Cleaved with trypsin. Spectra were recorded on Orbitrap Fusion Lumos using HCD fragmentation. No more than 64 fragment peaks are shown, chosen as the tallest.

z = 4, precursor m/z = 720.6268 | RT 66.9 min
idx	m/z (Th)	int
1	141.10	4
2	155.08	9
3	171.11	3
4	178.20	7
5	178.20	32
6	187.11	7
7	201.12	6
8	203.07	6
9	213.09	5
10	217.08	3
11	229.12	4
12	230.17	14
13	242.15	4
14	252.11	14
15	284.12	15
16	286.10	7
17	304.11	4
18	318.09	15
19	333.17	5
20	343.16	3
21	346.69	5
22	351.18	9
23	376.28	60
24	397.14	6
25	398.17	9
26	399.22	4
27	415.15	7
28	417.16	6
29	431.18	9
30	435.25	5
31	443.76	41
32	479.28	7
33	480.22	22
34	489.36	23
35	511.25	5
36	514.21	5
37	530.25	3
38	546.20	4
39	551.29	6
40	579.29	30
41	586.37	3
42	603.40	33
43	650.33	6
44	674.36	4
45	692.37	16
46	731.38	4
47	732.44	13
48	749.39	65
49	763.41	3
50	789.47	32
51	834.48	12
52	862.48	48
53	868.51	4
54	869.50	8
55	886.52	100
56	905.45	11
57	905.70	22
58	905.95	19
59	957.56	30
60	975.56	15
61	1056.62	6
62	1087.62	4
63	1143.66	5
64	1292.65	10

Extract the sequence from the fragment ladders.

The precursor ion at m/z 720.6268 carries charge 4+, so its neutral mass is 2878.478 Da.

y ladder (C-terminus first), start = water + proton (19.018):
y1 376.28: +357.26 = K(+229.16)
y2 489.36: +113.08 = L/I
y3 603.40: +114.04 = N
y4 732.44: +129.04 = E
y5 789.47: +57.03 = G
y6 886.52: +97.05 = P
y7 957.56: +71.04 = A
y8 1056.62: +99.06 = V
y9 1143.66: +87.04 = S
What remains between the final y ion and the whole peptide (MH+)? 1735.83 = a gap, left open

The b series goes from the N-terminus, and its starting value is a proton (1.007):
b2 252.11: +251.10 = a gap (could be H + N, in either order)
b3 351.18: +99.07 = V
b4 480.22: +129.04 = E
b5 579.29: +99.07 = V
b6 692.37: +113.08 = L/I
b7 749.39: +57.02 = G
b8 862.48: +113.09 = L/I
b9 975.56: +113.08 = L/I
b(n) 1292.65: +317.09 = a gap, left open

b 1292.65 plus y 1143.66 differs from the neutral mass plus two protons by 444.18 = a gap, left open

Sequence with mass gaps: [251.10 Da]VEVLGLL[317.09 Da][444.18 Da]SVAPGENLK[TMT6plex]. Mass does not tell L from I, so L stands for either.

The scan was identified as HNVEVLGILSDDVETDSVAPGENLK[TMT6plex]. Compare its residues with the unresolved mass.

251.10: HN, 251.102 by calculation
317.09: SDD, 317.086 by calculation
444.18: VETD, 444.186 by calculation
Total: 2878.476 Da calculated, 2878.478 Da from the precursor.

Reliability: 0.99
What each peak is: 155.08 -> internal PG | 171.11 -> internal LG | 187.11 -> internal SV | 201.12 -> internal LS | 203.07 -> internal SD | 217.08 -> internal TD | 229.12 -> internal VE | 230.17 -> tag ion | 252.11 -> b2 | 284.12 -> internal PGE | 286.10 -> internal TDS-H2O | 304.11 -> internal TDS | 318.09 -> internal SDD | 333.17 -> b3-H2O | 343.16 -> internal NVE | 346.69 -> b6^2 | 351.18 -> b3 | 376.28 -> y1 | 398.17 -> internal PGEN | 399.22 -> internal EVLG | 417.16 -> internal SDDV | 431.18 -> internal LSDD | 435.25 -> y6-NH3^2 | 443.76 -> y6^2 | 479.28 -> y7^2 | 480.22 -> b4 | 489.36 -> y2 | 511.25 -> internal PGENL | 551.29 -> a5 | 579.29 -> b5 | 586.37 -> y3-NH3 | 603.40 -> y3 | 674.36 -> b6-H2O | 692.37 -> b6 | 731.38 -> b7-H2O | 732.44 -> y4 | 749.39 -> b7 | 789.47 -> y5 | 834.48 -> a8 | 862.48 -> b8 | 868.51 -> y6-H2O | 869.50 -> y6-NH3 | 886.52 -> y6 | 957.56 -> y7 | 975.56 -> b9 | 1056.62 -> y8 | 1143.66 -> y9 | 1292.65 -> b12